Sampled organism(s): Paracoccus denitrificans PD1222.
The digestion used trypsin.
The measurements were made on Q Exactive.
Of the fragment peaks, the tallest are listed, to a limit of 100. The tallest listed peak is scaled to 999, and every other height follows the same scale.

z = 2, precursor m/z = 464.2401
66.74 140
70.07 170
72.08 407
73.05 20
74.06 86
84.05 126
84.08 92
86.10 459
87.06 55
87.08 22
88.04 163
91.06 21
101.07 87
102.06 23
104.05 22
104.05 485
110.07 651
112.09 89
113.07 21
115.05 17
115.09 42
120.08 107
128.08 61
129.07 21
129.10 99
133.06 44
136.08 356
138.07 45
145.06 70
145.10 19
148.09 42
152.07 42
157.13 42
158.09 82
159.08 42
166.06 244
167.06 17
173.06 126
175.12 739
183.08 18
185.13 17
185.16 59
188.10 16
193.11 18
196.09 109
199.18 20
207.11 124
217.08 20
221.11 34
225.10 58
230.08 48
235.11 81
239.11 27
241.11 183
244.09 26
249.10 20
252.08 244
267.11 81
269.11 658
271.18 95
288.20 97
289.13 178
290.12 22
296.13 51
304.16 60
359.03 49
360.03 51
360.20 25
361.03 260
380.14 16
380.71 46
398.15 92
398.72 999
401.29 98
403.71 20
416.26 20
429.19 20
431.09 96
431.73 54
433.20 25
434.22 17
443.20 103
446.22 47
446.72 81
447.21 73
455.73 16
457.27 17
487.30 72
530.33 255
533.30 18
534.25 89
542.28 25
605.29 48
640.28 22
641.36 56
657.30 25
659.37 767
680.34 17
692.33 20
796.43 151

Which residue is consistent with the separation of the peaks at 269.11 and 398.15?
Spacing 129.04 -> glutamate (E), residue mass 129.04.

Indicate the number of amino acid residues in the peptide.
7 residues in total.

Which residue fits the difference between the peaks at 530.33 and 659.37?
They sit 129.04 apart, and that matches glutamate (E) (residue mass 129.04).

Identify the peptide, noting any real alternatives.
MHEEILR, very strong, 99%

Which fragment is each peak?
immonium E-H2O at 84.05, immonium L/I at 86.10, immonium E at 102.06, immonium M at 104.05, immonium H at 110.07, immonium R-NH3 at 112.09, y1-NH3 at 158.09, y1 at 175.12, HE-CO internal at 239.11, a2 at 241.11, HE-H2O internal at 249.10, HE internal at 267.11, b2 at 269.11, y2-NH3 at 271.18, y2 at 288.20, b3-H2O at 380.14, b3 at 398.15, y6++ at 398.72, y3 at 401.29, prec-NH3++ at 455.73, y4 at 530.33, b5 at 640.28, y5-H2O at 641.36, y5 at 659.37, y6 at 796.43

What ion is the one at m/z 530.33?
m/z 530.33 represents y4, namely the last 4 residues (EILR), charge 1+.